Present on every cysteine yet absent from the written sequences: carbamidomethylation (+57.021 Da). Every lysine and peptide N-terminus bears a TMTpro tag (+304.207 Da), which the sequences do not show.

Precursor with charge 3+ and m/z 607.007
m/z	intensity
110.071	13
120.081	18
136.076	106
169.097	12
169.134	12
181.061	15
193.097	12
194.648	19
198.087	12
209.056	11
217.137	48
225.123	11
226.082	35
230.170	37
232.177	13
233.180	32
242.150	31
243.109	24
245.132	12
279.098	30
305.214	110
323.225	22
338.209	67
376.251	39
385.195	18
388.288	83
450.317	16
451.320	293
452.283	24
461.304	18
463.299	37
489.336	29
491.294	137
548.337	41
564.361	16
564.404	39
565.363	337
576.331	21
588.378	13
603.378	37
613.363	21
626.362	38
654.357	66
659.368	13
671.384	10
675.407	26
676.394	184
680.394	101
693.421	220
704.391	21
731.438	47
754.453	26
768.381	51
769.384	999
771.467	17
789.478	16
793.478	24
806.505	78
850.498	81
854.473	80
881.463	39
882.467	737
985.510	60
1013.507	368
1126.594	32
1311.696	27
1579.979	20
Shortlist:
#1 WYDLMIQNK [near certain]
Mods: only the fixed ones
Formula: C72[13C]14H133N15[15N]4O21S
Cleavages seen: 8 of 8
Protein: Succinate-semialdehyde dehydrogenase, mitochondrial (Aldh5a1, P51650)
Species: Rattus norvegicus
Observed mass: 1817.999 Da
Annotation:
769.384 → b3
882.467 → b4
1013.507 → b5
565.363 → y2
451.320 → y1
693.421 → y3
676.394 → y3-NH3
491.294 → b1
305.214 → tag ion
136.076 → Imm-Y
854.473 → a4
806.505 → y4
654.357 → b2
985.510 → a5
217.137 → internal LM-CO
548.337 → y2-NH3
626.362 → a2
463.299 → a1
1126.594 → b6
242.150 → internal IQ
279.098 → internal YD
1311.696 → y8-NH3
675.407 → y3-H2O
243.109 → internal QN
789.478 → y4-NH3
245.132 → internal LM

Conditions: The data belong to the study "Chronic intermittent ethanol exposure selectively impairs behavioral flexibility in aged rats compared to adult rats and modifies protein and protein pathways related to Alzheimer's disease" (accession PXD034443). The sample analysed here came from Rattus norvegicus. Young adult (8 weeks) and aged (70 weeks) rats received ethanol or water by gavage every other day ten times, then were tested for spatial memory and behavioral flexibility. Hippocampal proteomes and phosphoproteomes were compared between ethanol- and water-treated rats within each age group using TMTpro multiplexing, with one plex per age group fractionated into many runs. The sample: material: hippocampus; time: aged (70 weeks old at start); tmt mix: ethanol gavage and water gavage rats; fraction: 18. enzyme=trypsin. MS/MS acquired on Q Exactive HF.